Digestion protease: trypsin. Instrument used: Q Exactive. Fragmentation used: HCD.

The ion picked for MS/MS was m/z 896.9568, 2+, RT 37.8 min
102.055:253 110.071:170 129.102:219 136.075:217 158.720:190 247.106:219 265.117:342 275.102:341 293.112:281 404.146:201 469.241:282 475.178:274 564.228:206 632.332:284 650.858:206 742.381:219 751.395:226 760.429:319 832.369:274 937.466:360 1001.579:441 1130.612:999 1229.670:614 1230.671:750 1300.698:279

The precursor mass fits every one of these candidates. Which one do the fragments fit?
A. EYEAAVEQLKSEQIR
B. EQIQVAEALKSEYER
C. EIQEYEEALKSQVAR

The answer is EYEAAVEQLKSEQIR, option A. Tally of matched b and y ions: 9 for A, 0 for B and 2 for C.

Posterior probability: 99%
Peak identities:
* 632.332 = y5
* 760.429 = y6 +K
* 1001.579 = y8 +QL
* 1130.612 = y9 +E
* 1229.670 = y10 +V
* 1300.698 = y11 +A
* 650.858 = y11(2+)
* 293.112 = b2 +EY
* 564.228 = b5 +EAA
* 742.381 = y13-NH3(2+)
* 275.102 = b2-H2O
* 404.146 = b3-H2O
* 475.178 = b4-H2O
* 102.055 = a1
* 265.117 = a2
* 136.075 = Y immonium
* 1230.671 = y10 M+1